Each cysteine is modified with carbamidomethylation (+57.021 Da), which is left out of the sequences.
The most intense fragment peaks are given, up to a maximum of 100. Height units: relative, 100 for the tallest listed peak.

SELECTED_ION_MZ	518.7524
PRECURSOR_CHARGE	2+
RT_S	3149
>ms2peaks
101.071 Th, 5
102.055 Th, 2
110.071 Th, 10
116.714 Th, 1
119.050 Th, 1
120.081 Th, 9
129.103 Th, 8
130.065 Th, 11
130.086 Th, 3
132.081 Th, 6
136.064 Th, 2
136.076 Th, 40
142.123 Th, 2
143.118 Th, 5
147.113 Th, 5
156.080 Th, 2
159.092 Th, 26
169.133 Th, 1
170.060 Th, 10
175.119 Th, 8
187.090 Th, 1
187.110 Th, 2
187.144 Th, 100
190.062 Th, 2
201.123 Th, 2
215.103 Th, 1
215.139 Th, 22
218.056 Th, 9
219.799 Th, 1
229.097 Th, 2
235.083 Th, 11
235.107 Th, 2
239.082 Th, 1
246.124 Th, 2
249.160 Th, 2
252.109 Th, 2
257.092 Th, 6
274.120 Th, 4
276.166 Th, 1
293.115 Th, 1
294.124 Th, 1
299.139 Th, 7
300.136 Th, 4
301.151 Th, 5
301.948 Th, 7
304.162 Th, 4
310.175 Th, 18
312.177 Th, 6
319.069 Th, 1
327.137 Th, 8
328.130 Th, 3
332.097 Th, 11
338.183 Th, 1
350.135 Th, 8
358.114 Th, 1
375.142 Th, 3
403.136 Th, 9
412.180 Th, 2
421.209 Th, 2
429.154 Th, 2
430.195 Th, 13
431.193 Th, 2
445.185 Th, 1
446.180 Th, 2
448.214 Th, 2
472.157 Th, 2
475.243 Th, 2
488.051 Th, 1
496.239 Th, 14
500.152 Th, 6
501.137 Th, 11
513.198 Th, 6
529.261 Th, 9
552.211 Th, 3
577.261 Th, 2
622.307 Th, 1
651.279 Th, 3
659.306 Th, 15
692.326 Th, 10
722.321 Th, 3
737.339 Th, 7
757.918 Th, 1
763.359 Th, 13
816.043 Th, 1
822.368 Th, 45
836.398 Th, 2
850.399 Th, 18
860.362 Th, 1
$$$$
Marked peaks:
y1 147.113
y2 310.175
y4 496.239
y5 659.306
y6 822.368
b2 215.139
y1-H2O 129.103
y1-NH3 130.086
y3-H2O 421.209
a2 187.144
internal EY 293.115
internal YY-CO 299.139
internal YY 327.137
internal YGE 350.135
internal YYGE 513.198
Imm-E 102.055
Imm-Y 136.076
Possible peptides:
  TLYYGEYK: 99%
Theoretical neutral mass: 1035.4913 Da; Intensity explained: 48%; Cleavages seen: 5 of 7; Measured neutral mass: 1035.490 Da; Residues whose order the peaks leave open: T1-L2, G5-E6

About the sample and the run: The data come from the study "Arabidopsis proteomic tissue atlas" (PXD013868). The sample material stems from Arabidopsis thaliana. Sample details: strain: Columbia-0; genotype: wild type. The enzyme used for digestion was trypsin. Measured on Q Exactive HF (HCD).